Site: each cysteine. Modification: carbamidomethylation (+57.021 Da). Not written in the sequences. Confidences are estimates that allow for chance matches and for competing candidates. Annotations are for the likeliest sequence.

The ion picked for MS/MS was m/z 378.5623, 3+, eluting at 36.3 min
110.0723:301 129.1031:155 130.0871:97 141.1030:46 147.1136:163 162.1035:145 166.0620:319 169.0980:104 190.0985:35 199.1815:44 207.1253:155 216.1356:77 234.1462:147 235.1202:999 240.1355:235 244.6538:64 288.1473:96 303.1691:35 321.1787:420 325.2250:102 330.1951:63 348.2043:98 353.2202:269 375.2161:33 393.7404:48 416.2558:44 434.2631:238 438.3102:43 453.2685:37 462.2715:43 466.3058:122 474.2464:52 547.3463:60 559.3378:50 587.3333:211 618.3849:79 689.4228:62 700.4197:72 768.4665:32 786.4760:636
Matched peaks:
110.0723	Imm-H
129.1031	y1-H2O
130.0871	y1-NH3
141.1030	internal PA-CO
147.1136	y1
169.0980	internal PA
207.1253	internal PH-CO
216.1356	y2-H2O
234.1462	y2
235.1202	internal PH
240.1355	internal PAA
303.1691	y3-H2O
321.1787	y3
330.1951	b3-H2O
348.2043	b3
353.2202	internal PAAL
393.7404	y8++
416.2558	y4-H2O
434.2631	y4
453.2685	y9-H2O++
462.2715	y9++
466.3058	internal PAALI
474.2464	internal PHPAA
547.3463	y5
559.3378	a6
587.3333	b6
618.3849	y6
689.4228	y7
700.4197	b7
768.4665	y8-H2O
786.4760	y8
What it could be: {"LPHPAALISSK": 0.99}
Formula: C52H88N14O14 | Calculated monoisotopic mass: 1132.6604 Da | Protein match: TBC1 domain family member 25 (TBC1D25, Q3MII6) | Position in protein: 527-537 | Taxon: Homo sapiens | Stretches of unproven order: L1-P2

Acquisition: The sample originates from Homo sapiens. Dissociation method: HCD.